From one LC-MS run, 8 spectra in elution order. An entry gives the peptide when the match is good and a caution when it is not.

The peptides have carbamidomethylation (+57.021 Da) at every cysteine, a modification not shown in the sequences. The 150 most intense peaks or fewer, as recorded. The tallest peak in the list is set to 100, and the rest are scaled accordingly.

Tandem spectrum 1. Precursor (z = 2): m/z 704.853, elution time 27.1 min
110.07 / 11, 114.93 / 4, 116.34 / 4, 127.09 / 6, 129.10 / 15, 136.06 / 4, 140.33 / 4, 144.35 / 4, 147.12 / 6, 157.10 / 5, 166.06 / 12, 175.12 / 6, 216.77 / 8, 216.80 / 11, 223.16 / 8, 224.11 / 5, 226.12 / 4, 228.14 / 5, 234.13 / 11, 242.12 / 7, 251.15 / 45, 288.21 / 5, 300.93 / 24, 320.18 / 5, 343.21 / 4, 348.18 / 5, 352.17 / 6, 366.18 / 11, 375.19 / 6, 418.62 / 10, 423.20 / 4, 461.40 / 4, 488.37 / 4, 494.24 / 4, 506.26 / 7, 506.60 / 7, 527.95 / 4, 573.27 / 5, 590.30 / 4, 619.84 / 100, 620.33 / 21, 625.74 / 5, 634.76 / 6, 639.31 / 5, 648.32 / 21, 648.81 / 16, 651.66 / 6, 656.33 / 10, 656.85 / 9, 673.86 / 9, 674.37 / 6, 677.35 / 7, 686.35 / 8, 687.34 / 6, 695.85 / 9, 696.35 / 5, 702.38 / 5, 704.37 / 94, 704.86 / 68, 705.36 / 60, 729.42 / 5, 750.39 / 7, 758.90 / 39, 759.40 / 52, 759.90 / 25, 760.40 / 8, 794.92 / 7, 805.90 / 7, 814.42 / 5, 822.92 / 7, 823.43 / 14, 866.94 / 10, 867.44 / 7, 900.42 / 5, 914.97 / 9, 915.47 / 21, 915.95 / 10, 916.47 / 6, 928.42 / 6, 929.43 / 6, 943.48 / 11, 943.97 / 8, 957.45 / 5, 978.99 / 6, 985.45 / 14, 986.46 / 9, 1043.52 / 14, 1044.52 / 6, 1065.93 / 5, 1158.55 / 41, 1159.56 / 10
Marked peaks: 110.07: H immonium; 129.10: y1-H2O; 147.12: y1; 223.16: a2; 251.15: b2; 348.18: b3-H2O; 366.18: b3; 423.20: b4; 494.24: b5; 573.27: y6; 648.32: y13²⁺; 695.85: p-H2O²⁺; 696.35: p-H2O²⁺+i; 704.86: p²⁺; 705.36: p²⁺+i; 814.42: y8; 915.47: y9; 916.47: y9+i; 1158.55: y12; 1159.56: y12+i
Match: LHDGATQLAD(-18.01)GSNK
Probability: 0.50
Could also be: LHDGATQLADGS(-18.01)NK (prob. 0.30)

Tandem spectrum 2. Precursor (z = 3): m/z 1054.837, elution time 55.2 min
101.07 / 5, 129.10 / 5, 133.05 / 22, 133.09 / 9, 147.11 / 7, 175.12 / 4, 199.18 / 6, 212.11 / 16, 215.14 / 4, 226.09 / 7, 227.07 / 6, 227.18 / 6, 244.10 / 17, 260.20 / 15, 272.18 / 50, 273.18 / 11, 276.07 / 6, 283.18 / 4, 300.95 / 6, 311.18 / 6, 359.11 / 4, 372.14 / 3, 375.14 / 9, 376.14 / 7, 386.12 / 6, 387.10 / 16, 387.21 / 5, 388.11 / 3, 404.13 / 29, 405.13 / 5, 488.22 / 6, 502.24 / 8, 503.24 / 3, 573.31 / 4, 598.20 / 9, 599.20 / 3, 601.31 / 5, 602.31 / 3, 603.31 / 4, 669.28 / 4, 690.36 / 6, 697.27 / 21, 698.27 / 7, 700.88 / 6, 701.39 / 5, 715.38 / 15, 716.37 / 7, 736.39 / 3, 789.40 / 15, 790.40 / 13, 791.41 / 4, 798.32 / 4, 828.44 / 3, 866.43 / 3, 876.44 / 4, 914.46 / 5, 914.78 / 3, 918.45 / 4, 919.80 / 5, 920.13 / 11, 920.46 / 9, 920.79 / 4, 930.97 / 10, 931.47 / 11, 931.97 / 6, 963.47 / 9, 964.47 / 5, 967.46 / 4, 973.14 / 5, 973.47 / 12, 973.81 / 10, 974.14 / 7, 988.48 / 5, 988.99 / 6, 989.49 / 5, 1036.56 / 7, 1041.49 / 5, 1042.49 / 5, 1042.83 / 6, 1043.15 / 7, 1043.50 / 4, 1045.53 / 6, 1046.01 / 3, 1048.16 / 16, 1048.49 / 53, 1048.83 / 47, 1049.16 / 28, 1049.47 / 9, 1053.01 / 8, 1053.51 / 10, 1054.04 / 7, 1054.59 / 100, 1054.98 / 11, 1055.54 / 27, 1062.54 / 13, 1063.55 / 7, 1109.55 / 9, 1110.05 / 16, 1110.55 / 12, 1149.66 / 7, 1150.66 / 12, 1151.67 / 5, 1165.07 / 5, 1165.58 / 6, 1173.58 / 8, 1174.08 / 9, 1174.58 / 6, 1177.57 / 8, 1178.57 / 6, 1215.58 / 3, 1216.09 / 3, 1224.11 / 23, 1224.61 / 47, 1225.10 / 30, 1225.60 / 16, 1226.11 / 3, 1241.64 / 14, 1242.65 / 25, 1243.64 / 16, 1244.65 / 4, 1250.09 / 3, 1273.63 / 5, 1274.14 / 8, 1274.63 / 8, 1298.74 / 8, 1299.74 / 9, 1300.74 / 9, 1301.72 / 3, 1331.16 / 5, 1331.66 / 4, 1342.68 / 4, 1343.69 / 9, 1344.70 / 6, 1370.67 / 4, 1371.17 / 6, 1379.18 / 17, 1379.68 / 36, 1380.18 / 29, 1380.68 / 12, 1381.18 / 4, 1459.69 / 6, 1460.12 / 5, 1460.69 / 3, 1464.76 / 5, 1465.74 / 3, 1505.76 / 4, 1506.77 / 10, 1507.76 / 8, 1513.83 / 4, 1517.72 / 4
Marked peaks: 101.07: a1; 129.10: y1-H2O; 133.05: C(cam) immonium; 147.11: y1; 226.09: b2-H2O; 227.07: b2-NH3; 244.10: b2; 260.20: y2; 376.14: a3; 386.12: b3-H2O; 387.10: b3-NH3; 388.11: b3-NH3+i; 404.13: b3; 405.13: b3+i; 488.22: internal DVSW; 598.20: b5-H2O; 599.20: b5-H2O+i; 603.31: y5; 690.36: y6; 697.27: b6-H2O; 698.27: b6-H2O+i; 798.32: b7-H2O; 876.44: y7; 920.13: y24³⁺; 920.46: y24³⁺+i; 920.79: y24³⁺+2i; 930.97: y16²⁺; 931.47: y16²⁺+i; 931.97: y16²⁺+2i; 963.47: y8; 964.47: y8+i; 973.47: y25³⁺; 973.81: y25³⁺+i; 974.14: y25³⁺+2i; 988.48: y17²⁺; 988.99: y17²⁺+i; 989.49: y17²⁺+2i; 1048.49: p-H2O³⁺; 1048.83: p-H2O³⁺+i; 1049.16: p-H2O³⁺+2i; 1053.01: y18²⁺; 1053.51: y18²⁺+i; 1062.54: y9; 1063.55: y9+i; 1109.55: y19²⁺; 1110.05: y19²⁺+i; 1110.55: y19²⁺+2i; 1165.07: y20-NH3²⁺; 1165.58: y20-NH3²⁺+i; 1173.58: y20²⁺; 1174.08: y20²⁺+i; 1174.58: y20²⁺+2i; 1177.57: y10; 1215.58: y21-NH3²⁺; 1216.09: y21-NH3²⁺+i; 1224.11: y21²⁺; 1224.61: y21²⁺+i; 1225.10: y21²⁺+2i; 1225.60: y21²⁺+3i; 1273.63: y22²⁺; 1274.14: y22²⁺+i; 1274.63: y22²⁺+2i; 1331.16: y23²⁺; 1331.66: y23²⁺+i; 1370.67: y24-H2O²⁺; 1371.17: y24-H2O²⁺+i; 1379.68: y24²⁺; 1380.18: y24²⁺+i; 1380.68: y24²⁺+2i; 1381.18: y24²⁺+3i; 1459.69: y25²⁺
Match: QDCPN(+0.98)VTQLEDGEDRLIDVSWSNNDLK via the M+1 peak
Probability: 0.75
Could also be: QDCPNVTQLEDGEDRLIDVSWSNNDLK via the M+2 peak (prob. 0.15)

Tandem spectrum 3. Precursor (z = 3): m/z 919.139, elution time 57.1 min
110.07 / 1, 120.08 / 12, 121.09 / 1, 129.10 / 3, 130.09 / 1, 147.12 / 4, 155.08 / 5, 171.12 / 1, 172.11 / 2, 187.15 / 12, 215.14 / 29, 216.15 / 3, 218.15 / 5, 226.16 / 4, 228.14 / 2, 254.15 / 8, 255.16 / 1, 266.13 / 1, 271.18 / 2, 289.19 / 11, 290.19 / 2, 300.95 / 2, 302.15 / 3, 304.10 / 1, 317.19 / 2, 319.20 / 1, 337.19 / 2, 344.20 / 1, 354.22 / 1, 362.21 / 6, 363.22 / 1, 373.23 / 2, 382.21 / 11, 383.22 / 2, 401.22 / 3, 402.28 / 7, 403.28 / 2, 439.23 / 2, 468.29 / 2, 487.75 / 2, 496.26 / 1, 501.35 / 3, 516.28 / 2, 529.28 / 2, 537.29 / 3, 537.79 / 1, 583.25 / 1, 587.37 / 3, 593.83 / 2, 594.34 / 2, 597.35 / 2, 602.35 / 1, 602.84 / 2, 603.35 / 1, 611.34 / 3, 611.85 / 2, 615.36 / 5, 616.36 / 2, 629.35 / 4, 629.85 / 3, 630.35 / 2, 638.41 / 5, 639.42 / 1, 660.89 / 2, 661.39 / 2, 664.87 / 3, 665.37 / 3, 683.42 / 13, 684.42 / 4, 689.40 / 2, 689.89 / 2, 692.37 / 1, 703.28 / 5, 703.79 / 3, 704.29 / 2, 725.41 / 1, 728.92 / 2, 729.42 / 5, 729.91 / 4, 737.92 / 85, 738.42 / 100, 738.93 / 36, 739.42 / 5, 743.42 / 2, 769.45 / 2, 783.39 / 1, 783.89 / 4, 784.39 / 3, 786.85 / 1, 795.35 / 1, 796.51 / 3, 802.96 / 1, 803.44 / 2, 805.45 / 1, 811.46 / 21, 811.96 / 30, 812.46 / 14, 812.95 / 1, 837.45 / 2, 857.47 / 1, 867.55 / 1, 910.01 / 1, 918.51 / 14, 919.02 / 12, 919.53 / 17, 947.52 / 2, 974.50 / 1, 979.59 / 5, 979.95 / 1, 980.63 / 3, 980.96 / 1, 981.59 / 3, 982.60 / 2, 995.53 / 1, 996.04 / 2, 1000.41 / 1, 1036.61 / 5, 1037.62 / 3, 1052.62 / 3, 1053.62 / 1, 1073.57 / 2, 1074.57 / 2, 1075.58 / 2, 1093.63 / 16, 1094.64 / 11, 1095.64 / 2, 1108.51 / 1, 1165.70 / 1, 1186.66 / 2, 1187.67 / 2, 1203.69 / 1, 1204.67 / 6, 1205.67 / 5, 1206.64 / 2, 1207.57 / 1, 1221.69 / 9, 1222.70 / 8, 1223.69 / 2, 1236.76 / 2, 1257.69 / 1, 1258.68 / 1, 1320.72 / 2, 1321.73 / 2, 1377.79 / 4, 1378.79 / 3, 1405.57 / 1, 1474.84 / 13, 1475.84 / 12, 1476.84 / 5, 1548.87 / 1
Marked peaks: 110.07: H immonium; 120.08: F immonium; 121.09: F immonium+i; 129.10: y1-H2O; 130.09: y1-NH3; 147.12: y1; 266.13: b2; 319.20: y3; 583.25: b4; 683.42: y7; 684.42: y7+i; 703.28: b12²⁺; 703.79: b12²⁺+i; 786.85: b14-NH3²⁺; 795.35: b14²⁺; 796.51: y8; 867.55: y9; 979.95: b18²⁺; 981.59: y10; 982.60: y10+i; 1000.41: b8; 1052.62: y11; 1053.62: y11+i; 1165.70: y12; 1236.76: y13; 1405.57: b12
Match: HQWMSQSDFSNGIALANALPGPIATK via the M+1 peak
Probability: 0.90

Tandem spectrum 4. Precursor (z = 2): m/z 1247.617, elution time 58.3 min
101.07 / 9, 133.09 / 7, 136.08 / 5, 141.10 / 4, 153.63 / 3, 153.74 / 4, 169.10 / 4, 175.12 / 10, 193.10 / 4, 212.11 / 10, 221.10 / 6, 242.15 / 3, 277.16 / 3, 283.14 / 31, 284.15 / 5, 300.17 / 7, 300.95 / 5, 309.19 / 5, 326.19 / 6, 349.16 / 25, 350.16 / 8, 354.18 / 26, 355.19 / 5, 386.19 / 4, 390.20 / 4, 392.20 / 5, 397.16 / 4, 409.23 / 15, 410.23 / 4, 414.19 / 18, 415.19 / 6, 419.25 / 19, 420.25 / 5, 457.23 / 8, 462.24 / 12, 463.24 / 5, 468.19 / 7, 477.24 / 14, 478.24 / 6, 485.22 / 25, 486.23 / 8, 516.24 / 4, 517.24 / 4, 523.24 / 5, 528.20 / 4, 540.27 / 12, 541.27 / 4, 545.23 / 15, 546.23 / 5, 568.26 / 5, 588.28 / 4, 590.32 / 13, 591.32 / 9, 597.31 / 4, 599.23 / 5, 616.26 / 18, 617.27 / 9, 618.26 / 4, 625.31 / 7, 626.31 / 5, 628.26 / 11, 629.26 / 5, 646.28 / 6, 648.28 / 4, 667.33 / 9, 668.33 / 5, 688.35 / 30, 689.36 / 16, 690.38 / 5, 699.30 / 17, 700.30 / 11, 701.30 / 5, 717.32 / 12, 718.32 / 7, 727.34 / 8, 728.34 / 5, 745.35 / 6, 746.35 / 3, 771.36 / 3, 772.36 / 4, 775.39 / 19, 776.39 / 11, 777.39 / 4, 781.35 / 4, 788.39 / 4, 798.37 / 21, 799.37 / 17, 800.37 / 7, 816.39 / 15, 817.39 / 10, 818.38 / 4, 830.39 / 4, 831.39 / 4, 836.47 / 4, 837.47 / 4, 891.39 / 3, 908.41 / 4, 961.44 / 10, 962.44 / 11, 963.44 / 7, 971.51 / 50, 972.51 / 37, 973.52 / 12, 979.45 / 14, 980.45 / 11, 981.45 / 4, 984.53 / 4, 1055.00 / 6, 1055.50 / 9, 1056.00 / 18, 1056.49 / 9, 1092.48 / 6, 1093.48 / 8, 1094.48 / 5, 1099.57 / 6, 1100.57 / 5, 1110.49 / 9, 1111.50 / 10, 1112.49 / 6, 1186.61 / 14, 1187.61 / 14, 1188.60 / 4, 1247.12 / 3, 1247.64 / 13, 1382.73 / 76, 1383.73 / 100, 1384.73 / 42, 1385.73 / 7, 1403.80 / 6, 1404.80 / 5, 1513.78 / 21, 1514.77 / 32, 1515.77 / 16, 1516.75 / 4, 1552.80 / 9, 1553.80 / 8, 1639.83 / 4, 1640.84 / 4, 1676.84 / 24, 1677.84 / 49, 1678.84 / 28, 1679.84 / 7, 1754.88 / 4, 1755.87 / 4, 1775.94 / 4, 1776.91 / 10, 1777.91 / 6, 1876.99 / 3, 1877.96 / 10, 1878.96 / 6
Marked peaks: 101.07: Q immonium; 136.08: Y immonium; 141.10: a2; 169.10: b2; 175.12: y1; 212.11: internal PN; 283.14: b3; 284.15: b3+i; 326.19: a4; 354.18: b4; 355.19: b4+i; 414.19: internal PNAM; 415.19: internal PNAM+i; 419.25: y3; 420.25: y3+i; 457.23: a5; 468.19: b5-NH3; 485.22: b5; 486.23: b5+i; 545.23: internal PNAMM; 546.23: internal PNAMM+i; 599.23: b6-NH3; 616.26: b6; 617.27: b6+i; 646.28: internal PNAMMT; 688.35: y6; 689.36: y6+i; 699.30: b7-H2O; 700.30: b7-H2O+i; 701.30: b7-H2O+2i; 717.32: b7; 718.32: b7+i; 775.39: y7; 776.39: y7+i; 777.39: y7+2i; 788.39: a8; 798.37: b8-H2O; 799.37: b8-H2O+i; 800.37: b8-H2O+2i; 816.39: b8; 817.39: b8+i; 961.44: b9-H2O; 962.44: b9-H2O+i; 963.44: b9-H2O+2i; 971.51: y9; 972.51: y9+i; 973.52: y9+2i; 979.45: b9; 980.45: b9+i; 981.45: b9+2i; 1092.48: b10-H2O; 1093.48: b10-H2O+i; 1094.48: b10-H2O+2i; 1099.57: y10; 1100.57: y10+i; 1110.49: b10; 1111.50: b10+i; 1186.61: y11; 1187.61: y11+i; 1188.60: y11+2i; 1382.73: y13; 1383.73: y13+i; 1384.73: y13+2i; 1385.73: y13+3i; 1513.78: y14; 1514.77: y14+i; 1515.77: y14+2i; 1676.84: y15; 1677.84: y15+i; 1678.84: y15+2i; 1679.84: y15+3i
Match: APNAMMTVYMPVSQPVSPGDMIR via the M+2 peak
Probability: 0.99

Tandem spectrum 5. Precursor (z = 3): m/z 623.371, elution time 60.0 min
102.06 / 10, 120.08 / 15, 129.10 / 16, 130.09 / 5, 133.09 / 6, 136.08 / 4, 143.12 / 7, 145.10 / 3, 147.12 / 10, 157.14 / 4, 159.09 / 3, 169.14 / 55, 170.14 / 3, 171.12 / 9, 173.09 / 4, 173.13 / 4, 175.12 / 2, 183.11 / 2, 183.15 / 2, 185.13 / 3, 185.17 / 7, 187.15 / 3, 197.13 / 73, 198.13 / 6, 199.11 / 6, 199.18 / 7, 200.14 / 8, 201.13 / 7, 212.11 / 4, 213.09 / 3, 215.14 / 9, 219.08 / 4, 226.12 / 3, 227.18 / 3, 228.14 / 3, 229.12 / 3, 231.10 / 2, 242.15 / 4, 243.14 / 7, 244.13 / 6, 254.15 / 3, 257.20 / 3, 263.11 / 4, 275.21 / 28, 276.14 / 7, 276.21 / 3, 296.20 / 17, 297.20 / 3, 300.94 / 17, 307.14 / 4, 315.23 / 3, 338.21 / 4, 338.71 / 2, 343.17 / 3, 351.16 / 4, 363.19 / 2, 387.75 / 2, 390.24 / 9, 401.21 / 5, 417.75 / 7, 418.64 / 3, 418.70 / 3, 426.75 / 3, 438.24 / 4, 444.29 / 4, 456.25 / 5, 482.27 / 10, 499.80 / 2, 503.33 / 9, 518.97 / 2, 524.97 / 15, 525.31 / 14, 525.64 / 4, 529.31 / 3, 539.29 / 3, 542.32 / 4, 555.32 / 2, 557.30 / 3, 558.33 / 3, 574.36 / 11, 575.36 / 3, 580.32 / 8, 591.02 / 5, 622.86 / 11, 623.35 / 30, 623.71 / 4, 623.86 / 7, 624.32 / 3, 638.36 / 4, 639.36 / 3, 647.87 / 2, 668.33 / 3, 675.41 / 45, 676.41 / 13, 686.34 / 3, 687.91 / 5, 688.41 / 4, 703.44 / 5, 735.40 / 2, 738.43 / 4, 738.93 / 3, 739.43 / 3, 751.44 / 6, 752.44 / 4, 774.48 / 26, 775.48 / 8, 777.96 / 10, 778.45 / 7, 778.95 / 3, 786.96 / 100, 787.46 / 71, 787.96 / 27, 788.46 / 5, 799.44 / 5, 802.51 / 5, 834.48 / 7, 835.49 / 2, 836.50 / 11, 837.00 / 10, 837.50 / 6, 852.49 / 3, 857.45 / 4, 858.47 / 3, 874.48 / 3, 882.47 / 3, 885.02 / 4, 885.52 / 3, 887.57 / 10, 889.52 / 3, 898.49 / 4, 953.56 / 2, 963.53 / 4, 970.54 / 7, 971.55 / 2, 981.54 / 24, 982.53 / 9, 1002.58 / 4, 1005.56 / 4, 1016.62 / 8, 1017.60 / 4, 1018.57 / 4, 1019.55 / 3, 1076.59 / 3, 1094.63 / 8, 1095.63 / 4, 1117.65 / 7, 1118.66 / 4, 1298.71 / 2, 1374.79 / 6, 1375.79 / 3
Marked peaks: 102.06: E immonium; 129.10: y1-H2O; 130.09: y1-NH3; 145.10: internal TA-CO; 147.12: y1; 157.14: internal AL-CO; 169.14: a2; 170.14: a2+i; 171.12: internal PT-CO; 173.09: internal TA; 173.13: internal SL-CO; 183.11: internal SL-H2O; 185.13: internal AL; 187.15: internal LT-CO; 197.13: b2; 198.13: b2+i; 199.11: internal PT; 201.13: internal SL; 213.09: internal TE-H2O; 215.14: internal LT; 229.12: internal LD; 231.10: internal TE; 243.14: internal EL; 244.13: internal DK; 257.20: y2-H2O; 275.21: y2; 276.21: y2+i; 296.20: b3; 338.21: y6²⁺; 338.71: y6²⁺+i; 343.17: internal PTGS; 387.75: y7²⁺; 390.24: y3; 401.21: internal TALD; 444.29: y8²⁺; 456.25: internal PTGSL; 499.80: y9-H2O²⁺; 503.33: y4; 524.97: y15³⁺; 525.31: y15³⁺+i; 525.64: y15³⁺+2i; 539.29: internal PVPTGS; 557.30: internal PTGSLT; 574.36: y5; 575.36: y5+i; 638.36: b7; 639.36: b7+i; 675.41: y6; 676.41: y6+i; 687.91: y13²⁺; 688.41: y13²⁺+i; 738.43: y14²⁺; 738.93: y14²⁺+i; 751.44: b8; 752.44: b8+i; 774.48: y7; 775.48: y7+i; 777.96: y15-H2O²⁺; 778.45: y15-H2O²⁺+i; 778.95: y15-H2O²⁺+2i; 786.96: y15²⁺; 787.46: y15²⁺+i; 787.96: y15²⁺+2i; 788.46: y15²⁺+3i; 834.48: b9-H2O; 836.50: y16²⁺; 837.00: y16²⁺+i; 837.50: y16²⁺+2i; 852.49: b9; 885.02: y17²⁺; 885.52: y17²⁺+i; 887.57: y8; 963.53: b10-H2O; 981.54: b10; 1016.62: y9; 1094.63: b11; 1095.63: b11+i; 1117.65: y10; 1118.66: y10+i; 1374.79: y13; 1375.79: y13+i
Match: VPVPTGSLTELVTALDKK
Probability: 0.75

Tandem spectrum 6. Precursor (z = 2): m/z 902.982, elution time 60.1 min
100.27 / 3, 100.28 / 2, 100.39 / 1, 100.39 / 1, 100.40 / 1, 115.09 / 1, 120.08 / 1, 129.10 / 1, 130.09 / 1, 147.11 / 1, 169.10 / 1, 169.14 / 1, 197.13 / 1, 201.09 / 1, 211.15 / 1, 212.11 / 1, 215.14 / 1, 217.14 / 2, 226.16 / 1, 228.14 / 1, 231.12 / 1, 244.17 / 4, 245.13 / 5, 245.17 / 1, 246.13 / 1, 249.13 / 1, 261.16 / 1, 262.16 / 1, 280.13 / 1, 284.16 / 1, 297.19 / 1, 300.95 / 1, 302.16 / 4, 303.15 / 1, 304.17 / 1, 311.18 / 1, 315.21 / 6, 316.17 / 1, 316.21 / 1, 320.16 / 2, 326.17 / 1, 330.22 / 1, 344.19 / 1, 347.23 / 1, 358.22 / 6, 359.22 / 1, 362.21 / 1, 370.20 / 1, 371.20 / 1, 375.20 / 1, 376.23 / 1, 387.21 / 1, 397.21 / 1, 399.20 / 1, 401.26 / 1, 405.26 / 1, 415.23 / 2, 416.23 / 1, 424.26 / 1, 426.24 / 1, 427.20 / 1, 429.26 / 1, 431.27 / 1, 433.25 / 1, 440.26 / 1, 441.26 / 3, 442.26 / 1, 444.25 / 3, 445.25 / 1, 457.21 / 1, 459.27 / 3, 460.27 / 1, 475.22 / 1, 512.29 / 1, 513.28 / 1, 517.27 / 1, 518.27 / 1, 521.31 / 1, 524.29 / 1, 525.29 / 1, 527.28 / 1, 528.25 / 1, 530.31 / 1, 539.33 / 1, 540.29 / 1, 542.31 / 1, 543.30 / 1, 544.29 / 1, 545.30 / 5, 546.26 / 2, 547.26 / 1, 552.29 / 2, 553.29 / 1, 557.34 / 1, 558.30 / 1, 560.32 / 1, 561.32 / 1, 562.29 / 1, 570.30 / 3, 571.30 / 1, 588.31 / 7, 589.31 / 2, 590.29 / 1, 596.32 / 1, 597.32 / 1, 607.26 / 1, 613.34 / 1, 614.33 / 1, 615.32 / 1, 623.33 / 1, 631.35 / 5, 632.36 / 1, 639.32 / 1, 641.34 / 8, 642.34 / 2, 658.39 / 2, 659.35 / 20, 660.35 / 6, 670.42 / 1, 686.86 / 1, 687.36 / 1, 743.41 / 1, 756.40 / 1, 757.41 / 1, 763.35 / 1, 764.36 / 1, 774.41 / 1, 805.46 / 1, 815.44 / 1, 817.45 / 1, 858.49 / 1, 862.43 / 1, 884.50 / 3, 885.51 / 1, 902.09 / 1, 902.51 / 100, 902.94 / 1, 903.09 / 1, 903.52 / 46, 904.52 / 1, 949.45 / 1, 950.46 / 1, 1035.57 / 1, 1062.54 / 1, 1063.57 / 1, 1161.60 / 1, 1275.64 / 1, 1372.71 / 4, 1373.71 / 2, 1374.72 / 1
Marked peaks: 120.08: F immonium; 231.12: b2-H2O; 249.13: b2; 302.16: b3-H2O; 304.17: y2; 320.16: b3; 405.26: a4; 433.25: b4; 512.29: b5-H2O; 530.31: b5; 607.26: y5; 686.86: y13²⁺; 687.36: y13²⁺+i; 743.41: b7; 763.35: y7; 764.36: y7+i; 949.45: y9; 950.46: y9+i; 1062.54: y10; 1161.60: y11; 1275.64: y12; 1372.71: y13; 1373.71: y13+i; 1374.72: y13+2i
Match: FTALPNVLSVGVMGDER
Probability: 0.90

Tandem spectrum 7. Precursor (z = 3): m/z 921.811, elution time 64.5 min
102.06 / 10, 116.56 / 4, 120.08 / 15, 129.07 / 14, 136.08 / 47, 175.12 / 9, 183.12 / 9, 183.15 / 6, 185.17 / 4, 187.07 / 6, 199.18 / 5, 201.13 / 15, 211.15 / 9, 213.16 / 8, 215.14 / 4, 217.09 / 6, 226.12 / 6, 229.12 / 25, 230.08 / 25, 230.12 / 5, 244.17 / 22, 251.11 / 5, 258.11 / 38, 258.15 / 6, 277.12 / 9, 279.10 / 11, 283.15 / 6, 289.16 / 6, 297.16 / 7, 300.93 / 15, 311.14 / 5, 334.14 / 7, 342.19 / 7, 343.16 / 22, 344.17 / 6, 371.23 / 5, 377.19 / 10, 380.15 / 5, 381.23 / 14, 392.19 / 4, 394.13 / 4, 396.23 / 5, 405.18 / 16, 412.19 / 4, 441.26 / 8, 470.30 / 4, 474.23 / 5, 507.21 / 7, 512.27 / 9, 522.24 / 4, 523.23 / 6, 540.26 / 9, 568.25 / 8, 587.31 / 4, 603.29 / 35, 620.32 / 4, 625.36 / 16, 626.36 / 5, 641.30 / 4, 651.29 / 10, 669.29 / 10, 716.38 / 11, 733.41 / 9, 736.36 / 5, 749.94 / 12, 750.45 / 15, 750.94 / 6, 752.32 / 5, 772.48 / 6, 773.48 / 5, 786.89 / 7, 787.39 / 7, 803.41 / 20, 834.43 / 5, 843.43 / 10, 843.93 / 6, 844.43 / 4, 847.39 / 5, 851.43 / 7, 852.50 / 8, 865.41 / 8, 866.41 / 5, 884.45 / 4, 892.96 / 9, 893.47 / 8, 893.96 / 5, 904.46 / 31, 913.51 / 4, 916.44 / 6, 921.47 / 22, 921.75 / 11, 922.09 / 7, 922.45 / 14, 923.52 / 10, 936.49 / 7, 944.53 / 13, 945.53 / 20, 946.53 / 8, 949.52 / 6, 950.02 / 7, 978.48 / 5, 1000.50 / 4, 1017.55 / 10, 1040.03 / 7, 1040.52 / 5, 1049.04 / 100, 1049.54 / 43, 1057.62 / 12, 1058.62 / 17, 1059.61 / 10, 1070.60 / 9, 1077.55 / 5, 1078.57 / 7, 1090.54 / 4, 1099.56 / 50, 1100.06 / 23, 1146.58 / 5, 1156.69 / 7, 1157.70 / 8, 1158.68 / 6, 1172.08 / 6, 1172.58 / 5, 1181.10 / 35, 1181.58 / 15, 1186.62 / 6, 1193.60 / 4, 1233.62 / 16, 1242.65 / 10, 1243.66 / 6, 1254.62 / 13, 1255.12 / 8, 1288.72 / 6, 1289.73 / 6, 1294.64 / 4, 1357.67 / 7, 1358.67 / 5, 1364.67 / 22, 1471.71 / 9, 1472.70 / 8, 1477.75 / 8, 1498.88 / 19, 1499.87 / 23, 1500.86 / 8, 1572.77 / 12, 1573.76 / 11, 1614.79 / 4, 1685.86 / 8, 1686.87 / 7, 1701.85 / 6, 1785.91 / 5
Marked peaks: 120.08: F immonium; 136.08: Y immonium; 201.13: a2; 229.12: b2; 244.17: y2; 258.15: internal SGL; 334.14: internal DFA; 371.23: internal SGLI; 380.15: internal YDT; 381.23: y3; 392.19: b3; 394.13: internal DYD; 507.21: b4; 512.27: y4; 625.36: y5; 736.36: y13²⁺; 752.32: b7; 786.89: y14²⁺; 834.43: y15-H2O²⁺; 843.43: y15²⁺; 847.39: b8-H2O; 852.50: y7; 865.41: b8; 866.41: b8+i; 884.45: y16-NH3²⁺; 892.96: y16²⁺; 893.47: y16²⁺+i; 893.96: y16²⁺+2i; 921.47: p³⁺; 923.52: y8; 949.52: y17²⁺; 950.02: y17²⁺+i; 978.48: b9; 1070.60: y9; 1077.55: b10; 1242.65: y11; 1243.66: y11+i; 1357.67: y12; 1358.67: y12+i; 1471.71: y13; 1472.70: y13+i; 1572.77: y14; 1573.76: y14+i; 1685.86: y15; 1686.87: y15+i
Match: LDYDTSGLIVLTNDGDFANILMHPK via the M+1 peak
Probability: 0.99

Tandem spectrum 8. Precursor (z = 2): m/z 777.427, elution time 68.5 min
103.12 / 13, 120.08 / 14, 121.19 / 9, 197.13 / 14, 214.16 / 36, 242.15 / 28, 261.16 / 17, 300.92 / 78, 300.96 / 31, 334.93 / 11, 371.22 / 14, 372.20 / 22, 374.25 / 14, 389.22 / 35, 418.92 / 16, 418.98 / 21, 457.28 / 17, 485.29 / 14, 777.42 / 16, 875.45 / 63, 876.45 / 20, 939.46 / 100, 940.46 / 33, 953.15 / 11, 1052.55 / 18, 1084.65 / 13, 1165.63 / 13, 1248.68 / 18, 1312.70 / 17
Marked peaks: 120.08: F immonium; 214.16: a2; 242.15: b2; 261.16: internal LF; 371.22: b3-H2O; 372.20: b3-NH3; 374.25: internal LFL; 389.22: b3; 485.29: b4-NH3; 875.45: y7-CH4SO; 876.45: y7-CH4SO+i; 939.46: y7; 940.46: y7+i; 1052.55: y8; 1165.63: y9; 1248.68: b10; 1312.70: y10
Match: QLFLLPELM(+15.99)FMR
Probability: 0.50
Could also be: QLFLLPELMFM(+15.99)R (prob. 0.40)

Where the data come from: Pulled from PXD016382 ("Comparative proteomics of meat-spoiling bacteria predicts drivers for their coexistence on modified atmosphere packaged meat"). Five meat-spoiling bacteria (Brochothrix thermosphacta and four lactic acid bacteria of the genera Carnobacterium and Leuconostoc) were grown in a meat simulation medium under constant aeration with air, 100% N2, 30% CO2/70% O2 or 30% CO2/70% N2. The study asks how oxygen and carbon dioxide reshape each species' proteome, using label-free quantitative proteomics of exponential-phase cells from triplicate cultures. Experimental condition: material: bacterial cells; medium: meat simulation medium; time: exponential growth phase. The enzyme used for digestion was trypsin. Tandem mass spectra were obtained on Q Exactive HF-X by means of HCD fragmentation.